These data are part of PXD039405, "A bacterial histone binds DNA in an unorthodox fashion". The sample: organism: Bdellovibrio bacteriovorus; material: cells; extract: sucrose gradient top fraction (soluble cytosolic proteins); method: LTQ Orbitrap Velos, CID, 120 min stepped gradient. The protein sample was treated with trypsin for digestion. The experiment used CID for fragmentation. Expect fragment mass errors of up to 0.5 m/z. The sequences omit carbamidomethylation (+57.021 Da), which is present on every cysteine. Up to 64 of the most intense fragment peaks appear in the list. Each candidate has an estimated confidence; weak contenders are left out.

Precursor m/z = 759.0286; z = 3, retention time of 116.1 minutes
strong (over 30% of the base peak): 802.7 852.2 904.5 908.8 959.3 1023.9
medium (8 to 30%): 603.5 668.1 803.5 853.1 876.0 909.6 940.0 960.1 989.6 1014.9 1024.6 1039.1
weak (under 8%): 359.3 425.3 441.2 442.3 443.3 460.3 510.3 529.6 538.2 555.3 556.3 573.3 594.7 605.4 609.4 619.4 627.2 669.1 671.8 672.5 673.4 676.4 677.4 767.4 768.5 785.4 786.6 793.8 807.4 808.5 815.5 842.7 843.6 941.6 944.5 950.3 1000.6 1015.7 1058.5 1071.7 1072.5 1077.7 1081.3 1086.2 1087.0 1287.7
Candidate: NDETLVLGVEFNHMANASEGK (prob. 0.99)
Chemical formula: C96H151N27O35S
Intensity explained: 64%
Cleavages seen: 14 of 20
Source protein: PilZ domain-containing protein (B9G79_04840, A0A1Z3N635)
Species: Bdellovibrio bacteriovorus
Measured neutral mass: 2274.064 Da
Interpreted peaks: 359.3 b_3, 442.3 b_4-18, 460.3 b_4, 555.3 b_5-18, 573.3 b_5, 603.5 y_11^2+, 605.4 y_6, 609.4 b_11^2+, 668.1 y_12^2+, 672.5 b_6, 673.4 b_6 M+1, 676.4 y_7, 677.4 y_7 M+1, 767.4 b_7-18, 768.5 b_7-17, 785.4 b_7, 786.6 b_7 M+1, 802.7 y_15^2+, 807.4 y_8, 808.5 y_8 M+1, 852.2 y_16^2+, 908.8 y_17^2+, 941.6 b_9, 944.5 y_9, 959.3 y_18^2+, 1014.9 y_19-18^2+ or y_19-17^2+, 1023.9 y_19^2+, 1058.5 y_10, 1081.3 y_20^2+